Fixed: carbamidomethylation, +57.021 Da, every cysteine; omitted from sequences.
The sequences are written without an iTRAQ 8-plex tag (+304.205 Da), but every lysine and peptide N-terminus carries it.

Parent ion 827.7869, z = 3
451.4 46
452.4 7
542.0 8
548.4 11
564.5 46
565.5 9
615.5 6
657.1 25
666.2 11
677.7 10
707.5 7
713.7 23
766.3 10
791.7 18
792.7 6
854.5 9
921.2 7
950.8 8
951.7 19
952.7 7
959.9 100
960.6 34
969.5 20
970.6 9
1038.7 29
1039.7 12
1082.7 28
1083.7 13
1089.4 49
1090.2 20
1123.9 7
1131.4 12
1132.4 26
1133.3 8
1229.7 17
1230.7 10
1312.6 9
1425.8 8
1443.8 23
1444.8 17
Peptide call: DSSLFDIFTLSCNLLK
ID confidence: high
Modified residues: only the fixed ones
Chemical formula: C98[13C]14H181N25[15N]2O33S
Precursor mass error: -2.3 ppm
Share of listed intensity explained: 76%
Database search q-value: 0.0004
From protein: Exportin 7 (Xpo7, F1LQM9)
Location: 184-199
Neutral mass: 2480.339 Da
Order taken from the database: D1-L4
Fragment assignments:
y1+	451.4
y1+ isotope	452.4
b7++	542.0
y2+	564.5
y2+ isotope	565.5
b8++	615.5
b9-H2O++	657.1
b9++	666.2
y3+	677.7
b4+	707.5
b10-H2O++	713.7
b11++	766.3
y4+	791.7
y4+ isotope	792.7
b5+	854.5
b14-H2O++	950.8
y5+	951.7
y5+ isotope	952.7
b14++	959.9
b6+	969.5
b6+ isotope	970.6
y6+	1038.7
y6+ isotope	1039.7
b7+	1082.7
b7+ isotope	1083.7
b8+	1229.7
b8+ isotope	1230.7
b10-H2O+	1425.8
b10+	1443.8
b10+ isotope	1444.8

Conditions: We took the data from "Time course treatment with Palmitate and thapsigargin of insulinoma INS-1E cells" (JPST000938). The biological source of the sample is Rattus rattus. The sample: material: INS-1E insulinoma cells; strain: INS-1E. Peptides were produced with trypsin as the protease. Mass spectrometer LTQ Orbitrap Velos, fragmentation CID. Low-resolution MS/MS; allow 0.5 m/z on fragment masses.